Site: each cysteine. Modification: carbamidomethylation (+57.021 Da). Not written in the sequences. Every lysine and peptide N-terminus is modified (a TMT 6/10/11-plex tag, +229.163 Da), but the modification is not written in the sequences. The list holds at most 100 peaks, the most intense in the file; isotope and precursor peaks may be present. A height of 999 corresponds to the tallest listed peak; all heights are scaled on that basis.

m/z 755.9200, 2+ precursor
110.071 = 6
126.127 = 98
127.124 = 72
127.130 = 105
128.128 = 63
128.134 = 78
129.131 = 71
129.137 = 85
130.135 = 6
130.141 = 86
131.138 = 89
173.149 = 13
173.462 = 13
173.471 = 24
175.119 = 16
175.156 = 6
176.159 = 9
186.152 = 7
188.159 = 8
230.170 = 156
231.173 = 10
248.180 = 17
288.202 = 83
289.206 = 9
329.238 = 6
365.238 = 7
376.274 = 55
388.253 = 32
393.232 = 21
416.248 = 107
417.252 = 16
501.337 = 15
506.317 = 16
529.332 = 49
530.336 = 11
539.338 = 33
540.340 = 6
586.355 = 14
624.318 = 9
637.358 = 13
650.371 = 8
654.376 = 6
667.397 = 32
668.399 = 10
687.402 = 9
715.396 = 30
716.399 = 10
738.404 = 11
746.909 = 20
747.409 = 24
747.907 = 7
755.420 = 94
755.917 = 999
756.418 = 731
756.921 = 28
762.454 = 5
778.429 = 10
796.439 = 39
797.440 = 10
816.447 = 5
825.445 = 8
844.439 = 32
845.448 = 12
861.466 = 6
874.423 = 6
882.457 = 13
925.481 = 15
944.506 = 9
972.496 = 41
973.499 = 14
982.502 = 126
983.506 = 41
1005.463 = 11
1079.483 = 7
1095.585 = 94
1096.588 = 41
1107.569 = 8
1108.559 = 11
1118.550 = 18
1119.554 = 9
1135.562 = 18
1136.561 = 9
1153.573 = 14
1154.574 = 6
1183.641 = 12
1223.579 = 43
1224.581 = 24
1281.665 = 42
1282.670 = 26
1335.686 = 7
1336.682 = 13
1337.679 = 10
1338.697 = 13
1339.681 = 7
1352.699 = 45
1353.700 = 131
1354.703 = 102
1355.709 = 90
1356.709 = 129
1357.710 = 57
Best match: WIGEEQYK
Probability: 0.99
Competing matches: none close
Modifications: only the fixed ones
Theoretical neutral mass: 1509.8233 Da
Precursor mass error: +1.4 ppm
Organism: Chaetomium thermophilum
Residues whose order the peaks leave open: none
Assigned peaks: 376.27 is y1 | 539.34 is y2 | 667.40 is y3 | 796.44 is y4 | 925.48 is y5 | 982.50 is y6 | 1095.59 is y7 | 416.25 is b1 | 529.33 is b2 | 586.36 is b3 | 715.40 is b4 | 844.44 is b5 | 972.50 is b6 | 1135.56 is b7 | 650.37 is y3-NH3 | 778.43 is y4-H2O | 388.25 is a1 | 501.34 is a2 | 687.40 is a4 | 816.45 is a5 | 944.51 is a6 | 1107.57 is a7 | 746.91 is precursor-H2O²⁺ | 747.41 is precursor-NH3²⁺ | 755.92 is precursor²⁺ | 230.17 is tag ion | 126.13 is reporter ion | 127.12 is reporter ion | 127.13 is reporter ion | 128.13 is reporter ion | 128.13 is reporter ion | 129.13 is reporter ion | 129.14 is reporter ion | 130.14 is reporter ion | 130.14 is reporter ion | 131.14 is reporter ion | 231.17 is tag ion+i | 417.25 is b1+i | 530.34 is b2+i | 540.34 is y2+i | 668.40 is y3+i | 716.40 is b4+i | 747.91 is precursor-NH3²⁺+i | 756.42 is precursor²⁺+i | 756.92 is precursor²⁺+2i | 797.44 is y4+i | 845.45 is b5+i | 973.50 is b6+i | 983.51 is y6+i | 1096.59 is y7+i | 1136.56 is b7+i

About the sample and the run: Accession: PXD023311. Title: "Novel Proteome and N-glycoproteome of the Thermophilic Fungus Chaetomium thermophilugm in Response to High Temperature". Source organism: Thermochaetoides thermophila. Experimental condition: strain: CGMCC 3.17990; material: mycelium; medium: CCM medium; time: 3 days growth; temperature: 30, 50 and 55 °C mixed in one TMT set; fraction: 17. The proteins were cleaved with trypsin. Acquisition details: instrument Q Exactive Plus, fragmentation HCD.